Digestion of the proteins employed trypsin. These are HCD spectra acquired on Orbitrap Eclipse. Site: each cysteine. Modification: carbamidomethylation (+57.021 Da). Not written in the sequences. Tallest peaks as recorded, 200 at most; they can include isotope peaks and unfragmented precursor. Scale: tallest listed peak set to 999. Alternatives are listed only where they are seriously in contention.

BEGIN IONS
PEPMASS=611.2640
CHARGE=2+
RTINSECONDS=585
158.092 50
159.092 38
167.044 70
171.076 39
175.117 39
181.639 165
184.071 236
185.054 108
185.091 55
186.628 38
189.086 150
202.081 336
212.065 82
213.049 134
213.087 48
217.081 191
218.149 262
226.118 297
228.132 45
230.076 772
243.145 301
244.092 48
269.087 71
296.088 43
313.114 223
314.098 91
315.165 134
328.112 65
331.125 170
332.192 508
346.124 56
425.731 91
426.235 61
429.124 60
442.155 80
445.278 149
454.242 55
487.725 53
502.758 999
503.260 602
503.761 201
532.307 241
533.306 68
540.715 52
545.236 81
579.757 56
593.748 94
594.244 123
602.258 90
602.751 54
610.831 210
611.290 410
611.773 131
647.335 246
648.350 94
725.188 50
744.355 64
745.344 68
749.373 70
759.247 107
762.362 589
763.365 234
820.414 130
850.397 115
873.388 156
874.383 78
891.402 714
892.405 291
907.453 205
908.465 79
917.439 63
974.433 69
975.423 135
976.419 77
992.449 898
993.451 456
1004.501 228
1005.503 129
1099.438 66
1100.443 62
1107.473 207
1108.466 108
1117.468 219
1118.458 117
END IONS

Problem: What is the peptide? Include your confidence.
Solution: NDTEDDSINKA (confidence 99%)

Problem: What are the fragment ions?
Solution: [(189.086, "int. DT-CO"), (202.081, "a2"), (212.065, "b2-H2O"), (213.049, "b2-NH3"), (217.081, "int. DT"), (218.149, "y2"), (228.132, "int. IN"), (230.076, "b2"), (243.145, "int. NK"), (313.114, "b3-H2O"), (314.098, "b3-NH3"), (315.165, "y3-NH3"), (328.112, "int. DTE-H2O"), (331.125, "b3"), (332.192, "y3"), (346.124, "int. DTE"), (442.155, "b4-H2O"), (445.278, "y4"), (487.725, "y9-H2O 2+"), (532.307, "y5"), (533.306, "y5 iso1"), (545.236, "y10-H2O 2+"), (602.258, "prec-H2O 2+"), (602.751, "prec-NH3 2+"), (647.335, "y6"), (744.355, "y7-H2O"), (759.247, "b7-H2O"), (762.362, "y7"), (763.365, "y7 iso1"), (873.388, "y8-H2O"), (874.383, "y8-H2O iso1"), (891.402, "y8"), (892.405, "y8 iso1"), (974.433, "y9-H2O"), (975.423, "y9-NH3"), (976.419, "y9-NH3 iso1"), (992.449, "y9"), (993.451, "y9 iso1"), (1107.473, "y10")]

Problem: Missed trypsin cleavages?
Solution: 1, C-terminal to K10.

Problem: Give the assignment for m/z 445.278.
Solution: m/z 445.278 corresponds to y4, i.e. the last 4 residues (INKA), charge 1+.